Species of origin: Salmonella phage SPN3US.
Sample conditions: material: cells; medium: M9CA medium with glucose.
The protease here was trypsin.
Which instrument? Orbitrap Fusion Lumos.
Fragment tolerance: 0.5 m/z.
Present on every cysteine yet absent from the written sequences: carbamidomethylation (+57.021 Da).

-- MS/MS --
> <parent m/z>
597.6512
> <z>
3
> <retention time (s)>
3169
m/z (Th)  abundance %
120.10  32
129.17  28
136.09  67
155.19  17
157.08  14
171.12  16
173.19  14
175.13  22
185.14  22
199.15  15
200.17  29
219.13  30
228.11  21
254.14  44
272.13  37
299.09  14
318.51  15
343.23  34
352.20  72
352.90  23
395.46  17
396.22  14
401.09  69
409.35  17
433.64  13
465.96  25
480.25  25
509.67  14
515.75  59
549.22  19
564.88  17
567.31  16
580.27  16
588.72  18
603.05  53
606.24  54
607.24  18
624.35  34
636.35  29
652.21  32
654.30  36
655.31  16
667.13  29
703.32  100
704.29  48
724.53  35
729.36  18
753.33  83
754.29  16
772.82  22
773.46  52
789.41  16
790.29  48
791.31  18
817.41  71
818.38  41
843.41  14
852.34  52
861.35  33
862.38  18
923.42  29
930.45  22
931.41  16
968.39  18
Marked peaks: 175.13: y1 +R, 549.22: y5, 606.24: y6 +G, 703.32: y7 +P, 352.20: y7^2+, 790.29: y8 +S, 861.35: y9 +A, 567.31: b5, 654.30: b6 +S, 817.41: b7 +Y, 409.35: b7^2+, 930.45: b8 +L, 465.96: b8^2+, 157.08: y1-18, 636.35: b6-18, 789.41: a7, 136.09: immonium Y, 607.24: y6 iso1, 655.31: b6 iso1, 704.29: y7 iso1, 791.31: y8 iso1, 818.38: b7 iso1, 862.38: y9 iso1, 931.41: b8 iso1
What it could be:
- TRPVISYLASPGGTSER (prob. 0.99)
Elemental formula: C77H127N23O26 | Monoisotopic mass: 1789.9323 Da | Bond coverage: 9 of 16 | Observed mass: 1789.932 Da